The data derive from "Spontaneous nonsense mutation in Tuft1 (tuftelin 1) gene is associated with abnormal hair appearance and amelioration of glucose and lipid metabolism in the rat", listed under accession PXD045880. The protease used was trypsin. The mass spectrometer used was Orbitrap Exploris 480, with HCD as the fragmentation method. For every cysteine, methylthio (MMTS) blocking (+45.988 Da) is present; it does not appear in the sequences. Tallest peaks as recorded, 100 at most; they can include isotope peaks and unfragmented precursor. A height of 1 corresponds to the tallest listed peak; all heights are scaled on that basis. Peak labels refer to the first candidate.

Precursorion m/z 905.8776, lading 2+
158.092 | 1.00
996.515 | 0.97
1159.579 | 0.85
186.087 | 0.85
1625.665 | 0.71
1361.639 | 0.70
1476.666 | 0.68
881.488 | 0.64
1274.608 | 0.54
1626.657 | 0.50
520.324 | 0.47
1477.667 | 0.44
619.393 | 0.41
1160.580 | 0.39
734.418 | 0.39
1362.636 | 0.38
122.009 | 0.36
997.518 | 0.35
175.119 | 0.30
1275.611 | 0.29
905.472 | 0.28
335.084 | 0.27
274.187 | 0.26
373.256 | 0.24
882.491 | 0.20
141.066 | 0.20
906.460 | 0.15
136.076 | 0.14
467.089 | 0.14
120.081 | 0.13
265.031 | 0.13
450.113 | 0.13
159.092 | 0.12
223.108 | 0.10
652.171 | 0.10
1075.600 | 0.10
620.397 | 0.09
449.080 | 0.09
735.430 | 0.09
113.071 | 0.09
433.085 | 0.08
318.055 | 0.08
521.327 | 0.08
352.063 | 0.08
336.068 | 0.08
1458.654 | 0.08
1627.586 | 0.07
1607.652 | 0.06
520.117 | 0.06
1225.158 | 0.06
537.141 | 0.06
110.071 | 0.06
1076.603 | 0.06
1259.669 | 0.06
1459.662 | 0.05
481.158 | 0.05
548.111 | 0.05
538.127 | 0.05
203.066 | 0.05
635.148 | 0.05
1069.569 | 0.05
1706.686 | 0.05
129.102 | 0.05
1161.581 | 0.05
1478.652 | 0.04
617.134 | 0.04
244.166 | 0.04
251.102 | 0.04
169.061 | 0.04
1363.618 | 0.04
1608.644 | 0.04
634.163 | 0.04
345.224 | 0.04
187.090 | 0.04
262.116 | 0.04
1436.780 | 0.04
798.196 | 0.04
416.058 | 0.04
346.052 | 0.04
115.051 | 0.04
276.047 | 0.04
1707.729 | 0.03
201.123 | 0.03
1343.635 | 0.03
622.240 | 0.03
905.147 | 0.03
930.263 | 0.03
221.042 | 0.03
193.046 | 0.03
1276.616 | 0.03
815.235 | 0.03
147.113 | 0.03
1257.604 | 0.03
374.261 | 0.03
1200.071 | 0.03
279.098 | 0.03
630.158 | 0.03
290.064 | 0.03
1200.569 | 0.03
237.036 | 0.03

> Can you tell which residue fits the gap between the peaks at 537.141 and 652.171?
A gap of 115.030 fits aspartate (D), residue mass 115.027.

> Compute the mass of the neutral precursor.
Neutral mass: 1809.741 Da; formula: (m/z − 1.00728) × 2.

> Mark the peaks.
- 175.12: y1 +R
- 274.19: y2 +V
- 373.26: y3 +V
- 520.32: y4 +F
- 619.39: y5 +V
- 734.42: y6 +D
- 881.49: y7 +F
- 996.52: y8 +D
- 1159.58: y9 +Y
- 1274.61: y10 +D
- 1361.64: y11 +S
- 1476.67: y12 +D
- 1625.67: y13 +C
- 186.09: b2 +NA
- 335.08: b3 +C
- 450.11: b4 +D
- 537.14: b5 +S
- 652.17: b6 +D
- 815.24: b7 +Y
- 930.26: b8 +D
- 1343.64: y11-18
- 1458.65: y12-18
- 1607.65: y13-18
- 169.06: b2-17
- 318.06: b3-17
- 433.09: b4-17
- 520.12: b5-17
- 634.16: b6-18
- 635.15: b6-17
- 158.09: a2
- 193.05: int(AC-28)
- 203.07: int(DS)
- 221.04: int(AC)
- 237.04: int(CD-28)
- 251.10: int(DY-28)
- 265.03: int(CD)
- 279.10: int(DY)
- 336.07: int(ACD)
- 352.06: int(CDS)
- 467.09: int(CDSD)
- 481.16: int(DSDY)
- 120.08: Imm-F
- 136.08: Imm-Y
- 187.09: b2 M+1
- 374.26: y3 M+1
- 521.33: y4 M+1
- 620.40: y5 M+1
- 882.49: y7 M+1
- 997.52: y8 M+1
- 1160.58: y9 M+1
- 1161.58: y9 M+2
- 1275.61: y10 M+1
- 1276.62: y10 M+2
- 1362.64: y11 M+1
- 1459.66: y12-18 M+1
- 1477.67: y12 M+1
- 1608.64: y13-18 M+1
- 1626.66: y13 M+1

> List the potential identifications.
* NACDSDYDFDVFVVR (99%)

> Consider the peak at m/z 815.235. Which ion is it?
The signal at m/z 815.235 corresponds to b7, namely the first 7 residues (NACDSDY), charge 1+.

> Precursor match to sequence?
That is an error of +3.8 ppm, since the calculated m/z is 905.8742.

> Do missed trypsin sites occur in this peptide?
The peptide contains none.

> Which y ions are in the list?
y1, y2, y3, y4, y5, y6, y7, y8, y9, y10, y11, y12 and y13.